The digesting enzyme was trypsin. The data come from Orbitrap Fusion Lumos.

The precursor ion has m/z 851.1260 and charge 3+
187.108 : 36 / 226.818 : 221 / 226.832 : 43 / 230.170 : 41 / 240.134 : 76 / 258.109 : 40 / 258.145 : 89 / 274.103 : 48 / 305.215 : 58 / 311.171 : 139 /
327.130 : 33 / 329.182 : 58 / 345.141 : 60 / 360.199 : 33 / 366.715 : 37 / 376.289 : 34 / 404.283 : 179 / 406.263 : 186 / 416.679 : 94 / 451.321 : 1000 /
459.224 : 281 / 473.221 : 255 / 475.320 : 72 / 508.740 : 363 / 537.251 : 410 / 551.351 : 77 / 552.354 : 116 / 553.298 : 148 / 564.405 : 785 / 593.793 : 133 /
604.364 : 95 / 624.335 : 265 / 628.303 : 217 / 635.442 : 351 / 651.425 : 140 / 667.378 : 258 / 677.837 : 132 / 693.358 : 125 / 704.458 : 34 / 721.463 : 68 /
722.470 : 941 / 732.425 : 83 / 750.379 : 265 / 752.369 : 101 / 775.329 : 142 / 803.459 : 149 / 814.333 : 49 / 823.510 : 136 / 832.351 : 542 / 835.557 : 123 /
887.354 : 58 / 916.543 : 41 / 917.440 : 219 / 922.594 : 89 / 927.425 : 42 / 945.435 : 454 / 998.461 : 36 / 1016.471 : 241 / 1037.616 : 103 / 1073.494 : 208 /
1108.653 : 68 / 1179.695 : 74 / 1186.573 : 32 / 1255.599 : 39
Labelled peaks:
* 451.321 = y1+ +K[TMTpro]
* 564.405 = y2+ +I
* 635.442 = y3+ +A
* 722.470 = y4+ +S
* 835.557 = y5+ +L
* 922.594 = y6+ +S
* 1037.616 = y7+ +D
* 1108.653 = y8+ +A
* 1179.695 = y9+ +A
* 406.263 = b1+ +[TMTpro]-T
* 553.298 = b2+ +M[Oxidation]
* 624.335 = b3+ +A
* 775.329 = b4+ +C[Trioxidation]
* 832.351 = b5+ +G
* 945.435 = b6+ +I
* 1016.471 = b7+ +A
* 1073.494 = b8+ +G
* 1186.573 = b9+ +L
* 704.458 = y4-H2O+
* 814.333 = b5-H2O+
* 927.425 = b6-H2O+
* 998.461 = b7-H2O+
* 1255.599 = b10-H2O+
* 917.440 = a6+
* 187.108 = int(SV)
* 240.134 = int(GLS-H2O)
* 258.109 = int(AAD)
* 258.145 = int(GLS)
* 274.103 = int(ADS)
* 329.182 = int(AGLS)
* 345.141 = int(AADS)
* 305.215 = tag ion
Likeliest peptide: [TMTpro]-TM[Oxidation]AC[Trioxidation]GIAGLSVAADSLSAIK[TMTpro]
Confidence: 90%
Calculated mass: 2550.3530 Da; Share of listed intensity explained: 60%; Backbone bonds with an ion: 18 of 19; Measured neutral mass: 2550.356 Da; Order not fixed by the main ion series: S10-V11